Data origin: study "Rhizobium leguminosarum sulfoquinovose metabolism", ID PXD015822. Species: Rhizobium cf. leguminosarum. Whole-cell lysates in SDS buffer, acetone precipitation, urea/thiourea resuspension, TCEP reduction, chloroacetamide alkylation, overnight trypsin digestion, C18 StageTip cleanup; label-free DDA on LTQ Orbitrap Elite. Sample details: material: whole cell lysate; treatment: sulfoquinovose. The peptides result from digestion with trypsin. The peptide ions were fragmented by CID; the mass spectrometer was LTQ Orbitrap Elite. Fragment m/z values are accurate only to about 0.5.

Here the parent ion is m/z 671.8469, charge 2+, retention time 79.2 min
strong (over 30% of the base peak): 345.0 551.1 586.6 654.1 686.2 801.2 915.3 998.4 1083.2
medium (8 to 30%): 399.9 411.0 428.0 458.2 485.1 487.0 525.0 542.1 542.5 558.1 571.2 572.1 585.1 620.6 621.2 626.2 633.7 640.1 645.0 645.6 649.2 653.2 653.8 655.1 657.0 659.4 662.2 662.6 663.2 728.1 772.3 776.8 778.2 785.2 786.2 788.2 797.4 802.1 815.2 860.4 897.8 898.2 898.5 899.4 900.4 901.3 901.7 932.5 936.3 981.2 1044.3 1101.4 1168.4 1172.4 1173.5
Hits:
1) GIAWNDPMIGIR 0.99
Precursor error: -5.3 ppm
Explained intensity: 51%
Bonds covered: 8 of 11
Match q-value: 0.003
Stretches of unproven order: G1-I2, P7-M8, G10-I11
Interpreted peaks:
m/z 345.0: y3
m/z 458.2: y4
m/z 686.2: y6
m/z 801.2: y7
m/z 915.3: y8
m/z 1101.4: y9
m/z 551.1: y9++
m/z 1172.4: y10
m/z 586.6: y10++
m/z 428.0: b4
m/z 542.1: b5
m/z 657.0: b6
m/z 998.4: b9
m/z 1168.4: b11
m/z 571.2: y5-H2O
m/z 898.2: y8-NH3
m/z 525.0: b5-NH3
m/z 640.1: b6-NH3
m/z 662.6: precursor-H2O++
m/z 802.1: y7 isotope
m/z 1173.5: y10 isotope